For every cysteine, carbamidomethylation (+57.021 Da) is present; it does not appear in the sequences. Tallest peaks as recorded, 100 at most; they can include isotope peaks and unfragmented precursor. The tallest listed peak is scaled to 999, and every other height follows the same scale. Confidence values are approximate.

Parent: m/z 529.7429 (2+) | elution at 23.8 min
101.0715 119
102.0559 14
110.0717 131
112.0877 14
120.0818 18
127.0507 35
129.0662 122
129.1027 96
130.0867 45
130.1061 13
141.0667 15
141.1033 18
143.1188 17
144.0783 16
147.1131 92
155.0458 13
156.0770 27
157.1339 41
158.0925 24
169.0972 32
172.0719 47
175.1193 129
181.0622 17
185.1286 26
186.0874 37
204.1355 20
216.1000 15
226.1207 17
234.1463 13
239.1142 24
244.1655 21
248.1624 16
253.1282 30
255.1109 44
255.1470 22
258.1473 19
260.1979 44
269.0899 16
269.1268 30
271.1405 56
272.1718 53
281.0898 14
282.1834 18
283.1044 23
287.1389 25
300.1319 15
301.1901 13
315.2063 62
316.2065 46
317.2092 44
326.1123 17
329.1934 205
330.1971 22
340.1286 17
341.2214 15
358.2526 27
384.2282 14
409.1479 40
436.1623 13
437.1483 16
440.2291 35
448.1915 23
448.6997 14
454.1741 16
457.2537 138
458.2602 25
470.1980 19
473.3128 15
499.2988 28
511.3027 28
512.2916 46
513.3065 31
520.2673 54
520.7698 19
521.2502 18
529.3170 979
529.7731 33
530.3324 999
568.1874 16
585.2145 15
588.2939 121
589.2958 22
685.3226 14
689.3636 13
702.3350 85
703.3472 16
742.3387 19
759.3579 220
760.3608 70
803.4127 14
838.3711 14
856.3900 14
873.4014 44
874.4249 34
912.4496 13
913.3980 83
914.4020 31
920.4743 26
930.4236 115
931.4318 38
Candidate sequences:
1) GAGNGNMQGPR: 0.99
Modifications: none
Chemical formula: C40H67N17O15S
Error: -1.0 ppm
Backbone bonds with an ion: 9 of 10
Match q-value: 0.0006
Observed mass: 1057.471 Da
Residues whose order the peaks leave open: G1-A2
Fragment matches: [(175.12, "y1"), (272.17, "y2"), (329.19, "y3"), (457.25, "y4"), (588.29, "y5"), (702.34, "y6"), (759.36, "y7"), (873.40, "y8"), (930.42, "y9"), (129.07, "b2"), (186.09, "b3"), (300.13, "b4"), (255.15, "y2-NH3"), (440.23, "y4-NH3"), (742.34, "y7-NH3"), (913.40, "y9-NH3"), (283.10, "b4-NH3"), (340.13, "b5-NH3"), (454.17, "b6-NH3"), (585.21, "b7-NH3"), (101.07, "a2"), (158.09, "a3"), (144.08, "internal GN-CO"), (172.07, "internal GN"), (112.09, "imm R-NH3"), (330.20, "y3 13C"), (458.26, "y4 13C"), (589.30, "y5 13C"), (760.36, "y7 13C"), (914.40, "y9-NH3 13C"), (931.43, "y9 13C")]

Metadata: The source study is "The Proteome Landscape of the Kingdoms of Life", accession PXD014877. The sample: organism: Gallus gallus; fraction: high-pH fraction 7. Digestion protease: trypsin. Data were collected with HCD fragmentation on Q Exactive.